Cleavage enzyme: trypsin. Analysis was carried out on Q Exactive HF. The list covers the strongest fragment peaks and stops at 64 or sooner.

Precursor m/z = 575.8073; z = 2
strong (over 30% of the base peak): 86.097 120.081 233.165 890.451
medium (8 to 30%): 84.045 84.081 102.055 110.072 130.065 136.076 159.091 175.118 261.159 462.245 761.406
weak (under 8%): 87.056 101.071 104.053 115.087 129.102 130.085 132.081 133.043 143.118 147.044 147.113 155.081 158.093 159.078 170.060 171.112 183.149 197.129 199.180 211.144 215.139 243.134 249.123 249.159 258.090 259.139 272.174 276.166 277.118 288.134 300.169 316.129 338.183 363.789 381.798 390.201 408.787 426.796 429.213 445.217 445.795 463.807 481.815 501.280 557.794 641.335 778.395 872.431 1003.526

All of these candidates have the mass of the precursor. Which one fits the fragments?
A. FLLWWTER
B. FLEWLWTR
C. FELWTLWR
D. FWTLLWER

Final answer: B, FLEWLWTR.

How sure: 99%
Peak identities: 84.05 = Imm-E-H2O, 86.10 = Imm-L/I, 102.06 = Imm-E, 120.08 = Imm-F, 158.09 = y1-NH3+, 159.09 = Imm-W, 175.12 = y1+, 215.14 = LE-CO internal, 233.17 = a2+, 243.13 = LE internal, 259.14 = y2-NH3+, 261.16 = b2+, 272.17 = WL-CO internal, 276.17 = y2+, 288.13 = WT internal, 300.17 = WL internal, 316.13 = EW internal, 390.20 = b3+, 429.21 = LEW internal, 445.22 = y3-NH3+, 462.25 = y3+, 761.41 = y5+, 872.43 = y6-H2O+, 890.45 = y6+, 1003.53 = y7+